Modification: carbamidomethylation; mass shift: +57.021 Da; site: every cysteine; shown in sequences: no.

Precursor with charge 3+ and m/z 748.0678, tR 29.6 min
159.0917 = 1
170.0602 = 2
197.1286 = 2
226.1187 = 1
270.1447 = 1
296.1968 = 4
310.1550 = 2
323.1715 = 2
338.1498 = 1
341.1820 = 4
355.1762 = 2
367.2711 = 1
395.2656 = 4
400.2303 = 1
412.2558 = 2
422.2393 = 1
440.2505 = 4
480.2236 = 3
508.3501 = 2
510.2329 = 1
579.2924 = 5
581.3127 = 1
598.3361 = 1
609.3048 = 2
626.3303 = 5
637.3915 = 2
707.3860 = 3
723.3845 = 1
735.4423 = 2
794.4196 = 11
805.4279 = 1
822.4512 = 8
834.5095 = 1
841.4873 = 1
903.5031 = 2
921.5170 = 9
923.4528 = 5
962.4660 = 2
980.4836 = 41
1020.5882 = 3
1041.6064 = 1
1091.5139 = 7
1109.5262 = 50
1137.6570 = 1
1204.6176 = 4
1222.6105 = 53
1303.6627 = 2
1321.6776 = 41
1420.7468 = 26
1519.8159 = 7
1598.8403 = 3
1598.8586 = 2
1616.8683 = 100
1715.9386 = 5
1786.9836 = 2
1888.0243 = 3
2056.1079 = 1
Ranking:
#1 WPATAVPVVVIEGESKVMSSR | 99%
Modifications: none; Formula: C100H164N26O30S; Monoisotopic mass: 2241.1827 Da; Mass error: -0.5 ppm; Bond coverage: 15 of 20; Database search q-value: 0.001; Precursor neutral mass: 2241.182 Da
Marked peaks: 480.2236 y4 | 579.2924 y5 | 707.3860 y6 | 794.4196 y7 | 980.4836 y9 | 1109.5262 y10 | 1222.6105 y11 | 1321.6776 y12 | 1420.7468 y13 | 1519.8159 y14 | 1616.8683 y15 | 1715.9386 y16 | 1786.9836 y17 | 1888.0243 y18 | 2056.1079 y20 | 355.1762 b3 | 626.3303 b6 | 723.3845 b7 | 822.4512 b8 | 921.5170 b9 | 1020.5882 b10 | 962.4660 y9-H2O | 1091.5139 y10-H2O | 1303.6627 y12-H2O | 1598.8586 y15-H2O | 903.5031 b9-H2O | 598.3361 a6 | 197.1286 int. VP | 270.1447 int. PAT | 296.1968 int. VPV | 341.1820 int. PATA | 395.2656 int. VPVV | 440.2505 int. PATAV | 508.3501 int. PVVVI | 637.3915 int. PVVVIE | 159.0917 imm. W

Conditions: Organism: Homo sapiens. Recorded for this sample: strain: FreeStyle 293-F; material: purified recombinant protein complex (EXT1-EXT2); genotype: co-expression of N-terminally truncated EXT1 and EXT2 (His-tagged, secreted); extract: in-gel trypsin digest. The peptides come from proteins digested with trypsin. Spectra from Q Exactive.